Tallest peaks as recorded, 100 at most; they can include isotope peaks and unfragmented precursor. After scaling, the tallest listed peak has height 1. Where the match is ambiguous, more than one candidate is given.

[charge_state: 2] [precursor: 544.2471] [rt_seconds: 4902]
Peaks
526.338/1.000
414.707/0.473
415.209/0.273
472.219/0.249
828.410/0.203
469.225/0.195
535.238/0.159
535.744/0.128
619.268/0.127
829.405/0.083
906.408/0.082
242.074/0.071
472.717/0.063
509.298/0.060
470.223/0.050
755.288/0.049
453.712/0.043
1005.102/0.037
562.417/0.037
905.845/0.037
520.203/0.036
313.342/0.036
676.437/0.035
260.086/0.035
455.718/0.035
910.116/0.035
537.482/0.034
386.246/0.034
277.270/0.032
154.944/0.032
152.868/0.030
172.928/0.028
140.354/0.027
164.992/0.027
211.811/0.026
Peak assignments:
ion	m/z
b3-H2O	242.074
b3	260.086
y6++	414.707
y6++ isotope	415.209
b8++	453.712
y3	469.225
y7++	472.219
y7++ isotope	472.717
b5	520.203
precursor-H2O++	535.238
precursor-H2O++ isotope	535.744
b6	619.268
y6	828.410
b8	906.408
Peptide matches:
#1 GSDPYVRMY: 99%
PTMs: none | Chemical formula: C48H70N12O15S | Calculated mass: 1086.4804 Da | Explained intensity: 55% | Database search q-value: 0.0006 | Protein: Extended synaptotagmin-2 (ESYT2, A0FGR8) | Organism: Homo sapiens | Measured neutral mass: 1086.480 Da

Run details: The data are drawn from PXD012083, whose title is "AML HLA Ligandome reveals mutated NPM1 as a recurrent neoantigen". Organism: Homo sapiens. Cell lysis, HLA class I capture with W6/32 or HLA-DR capture with L243 on Protein A Sepharose, acetic acid elution, MWCO filtration, C18 StageTip desalting; nanoLC-MS/MS on in-house C18 columns, Orbitrap Elite (patients) or Fusion Lumos (cell lines). Conditions of this sample: material: peripheral blood mononuclear cells; clinical group: acute myeloid leukemia; extract: HLA-bound peptides (immunoprecipitation). Prep note: protease digestion skipped. The fragments were produced by CID.